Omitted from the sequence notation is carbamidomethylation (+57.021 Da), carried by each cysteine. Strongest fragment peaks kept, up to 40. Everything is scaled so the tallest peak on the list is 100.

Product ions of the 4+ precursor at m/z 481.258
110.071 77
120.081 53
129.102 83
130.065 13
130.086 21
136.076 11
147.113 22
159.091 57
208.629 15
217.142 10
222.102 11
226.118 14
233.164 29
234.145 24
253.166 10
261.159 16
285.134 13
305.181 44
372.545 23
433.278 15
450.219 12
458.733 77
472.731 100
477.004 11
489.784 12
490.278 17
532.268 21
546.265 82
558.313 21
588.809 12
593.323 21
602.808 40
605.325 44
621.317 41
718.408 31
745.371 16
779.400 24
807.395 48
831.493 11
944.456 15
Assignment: LRYGMWHFLLGDKASK
Est. probability: 0.99
Mods: none
Calculated mass: 1921.0033 Da
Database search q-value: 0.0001
Protein: NADH dehydrogenase [ubiquinone] 1 alpha subcomplex subunit 10, mitochondrial (NDUFA10, O95299)
Position in protein: 36-51
Taxon: Homo sapiens
Stretches of unproven order: L1-G4, G11-D12
Interpreted peaks: 110.07: Imm-H; 120.08: Imm-F; 129.10: y1-H2O; 130.09: y1-NH3; 136.08: Imm-Y; 147.11: y1; 159.09: Imm-W; 208.63: y4-NH3 2+; 217.14: y4 2+; 233.16: int. FL-CO; 234.15: y2; 253.17: b2-NH3; 261.16: int. FL; 285.13: int. HF; 305.18: y3; 372.55: y10 3+; 433.28: y4; 472.73: b7 2+; 477.00: p-NH3 4+; 489.78: y9 2+; 490.28: b4; 546.27: b8 2+; 558.31: y10 2+; 593.32: a5; 602.81: b9 2+; 605.33: y6; 621.32: b5; 718.41: y7; 745.37: b12 2+; 779.40: a6; 807.40: b6; 831.49: y8; 944.46: b7

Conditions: The biological source of the sample is Homo sapiens. Conditions of this sample: material: brain; extract: sarkosyl-insoluble fraction; method: label-free LC-MS/MS, Q Exactive Plus. The peptides result from digestion with trypsin. The fragmentation method was HCD.